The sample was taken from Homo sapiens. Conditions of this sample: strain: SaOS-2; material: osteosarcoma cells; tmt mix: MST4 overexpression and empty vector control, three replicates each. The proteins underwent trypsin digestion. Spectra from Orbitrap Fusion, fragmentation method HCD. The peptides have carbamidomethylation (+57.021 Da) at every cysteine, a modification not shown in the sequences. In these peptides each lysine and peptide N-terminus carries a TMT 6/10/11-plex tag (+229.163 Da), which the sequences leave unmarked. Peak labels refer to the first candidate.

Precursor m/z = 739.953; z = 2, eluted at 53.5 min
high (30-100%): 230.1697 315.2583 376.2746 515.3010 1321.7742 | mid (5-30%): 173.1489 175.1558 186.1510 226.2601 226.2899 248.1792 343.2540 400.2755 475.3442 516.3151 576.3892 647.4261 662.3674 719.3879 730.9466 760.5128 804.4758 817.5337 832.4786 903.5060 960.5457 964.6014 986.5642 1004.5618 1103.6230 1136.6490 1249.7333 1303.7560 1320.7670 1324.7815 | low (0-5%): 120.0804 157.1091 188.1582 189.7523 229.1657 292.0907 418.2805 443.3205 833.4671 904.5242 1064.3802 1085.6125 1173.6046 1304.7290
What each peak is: 376.2746 y1 | 475.3442 y2 | 576.3892 y3 | 647.4261 y4 | 760.5128 y5 | 817.5337 y6 | 964.6014 y7 | 1136.6490 y9 | 343.2540 b1 | 400.2755 b2 | 515.3010 b3 | 662.3674 b4 | 719.3879 b5 | 832.4786 b6 | 903.5060 b7 | 1004.5618 b8 | 1103.6230 b9 | 1085.6125 b9-H2O | 315.2583 a1 | 804.4758 a6 | 730.9466 p-H2O²⁺ | 120.0804 F immonium | 230.1697 whole tag
Sequence: IGDFGLATVK
Assignment confidence: confident
PTMs: only the fixed ones | Formula: C63[13C]8H117N13[15N]2O18 | Share of listed intensity explained: 72% | Measured neutral mass: 1477.891 Da | Stretches of unproven order: none